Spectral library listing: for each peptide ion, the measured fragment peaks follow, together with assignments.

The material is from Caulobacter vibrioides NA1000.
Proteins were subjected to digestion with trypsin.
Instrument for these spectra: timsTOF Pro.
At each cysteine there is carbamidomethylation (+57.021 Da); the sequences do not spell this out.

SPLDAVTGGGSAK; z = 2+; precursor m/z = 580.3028
223.155 39
249.123 42
300.155 36 int LDA
307.173 51
326.170 145 int PLD
345.139 37
355.170 46
383.207 41
387.191 38
397.213 60
412.196 38
413.203 227 b4
414.186 35
416.868 41
419.226 149 y5
429.652 38
437.093 36
448.234 42
456.248 51 a5
466.237 172
473.715 35
476.245 378 y6
484.240 343 b5
488.259 67 y11^2
496.268 39
496.285 61
507.167 36
515.244 47
515.295 36
522.241 36
532.924 40
550.274 45
556.319 71
559.282 69 y7-H2O
562.275 51
563.253 46
565.298 37 b6-H2O
566.294 70
572.266 37
577.294 819 y7
583.308 112 b6
619.767 40
645.285 48
669.334 36
674.394 57
676.361 654 y8
682.341 76
694.329 59
699.335 78
703.321 38
741.370 49 b8
747.406 203 y9
758.364 59
830.422 46
862.427 831 y10
864.424 129
920.446 63
975.507 314 y11
984.468 108
1072.563 379 y12
1083.519 65
1097.536 73
1141.583 98
1159.598 999 precursor
Probability correct: 0.99